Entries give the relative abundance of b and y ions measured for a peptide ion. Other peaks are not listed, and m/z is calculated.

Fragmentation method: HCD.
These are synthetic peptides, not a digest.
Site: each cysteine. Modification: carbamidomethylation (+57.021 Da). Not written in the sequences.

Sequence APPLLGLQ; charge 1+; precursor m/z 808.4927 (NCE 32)
147.076 20 y1
169.097 47 b2
266.150 55 b3
379.234 78 b4
430.266 23 y4
492.318 100 b5
549.340 65 b6
640.403 47 y6
662.424 92 b7
737.456 97 y7

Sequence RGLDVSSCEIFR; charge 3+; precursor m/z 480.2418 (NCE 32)
175.119 15 y1
314.674 4 b6 2+
322.187 19 y2
327.214 6 b3
362.676 7 y5 2+
406.192 2 y6 2+
435.271 28 y3
442.241 100 b4
541.309 38 b5
564.314 42 y4
628.341 19 b6
715.373 9 b7
724.345 31 y5
811.377 29 y6
875.404 3 b8
898.409 10 y7
1004.447 4 b9

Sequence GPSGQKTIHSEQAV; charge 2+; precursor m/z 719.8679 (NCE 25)
317.182 6 y3
533.257 6 y5
555.289 3 b6
561.781 9 b11 2+
599.315 6 y11 2+
625.810 65 b12 2+
661.328 100 b13 2+
670.315 15 y6
769.420 9 b8
884.447 3 y8
906.479 15 b9
993.511 6 b10
1012.542 6 y9
1122.554 9 b11

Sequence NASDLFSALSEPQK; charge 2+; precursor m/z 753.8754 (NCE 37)
147.113 4 y1
186.087 33 b2
273.119 3 b3
275.171 7 y2
372.224 100 y3
388.146 13 b4
501.267 5 y4
588.299 13 y5
701.383 8 y6
772.420 7 y7
859.452 14 y8
1006.520 10 y9
1119.604 3 y10
1234.631 2 y11
1321.663 2 y12

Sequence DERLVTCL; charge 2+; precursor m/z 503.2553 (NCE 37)
132.102 65 y1
245.077 16 b2
257.635 2 b4 2+
292.133 68 y2
307.169 1 b5 2+
357.693 7 b6 2+
393.180 7 y3
401.178 100 b3
514.262 98 b4
613.330 93 b5
714.378 51 b6
761.434 7 y6
874.409 13 b7

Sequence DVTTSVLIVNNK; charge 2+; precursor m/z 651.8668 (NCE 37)
147.113 15 y1
215.103 90 b2
261.156 44 y2
316.150 28 b3
375.199 97 y3
417.198 3 b4
474.267 100 y4
587.351 56 y5
603.298 3 b6
700.435 59 y6
799.504 23 y7
886.536 26 y8
987.583 13 y9
1088.631 10 y10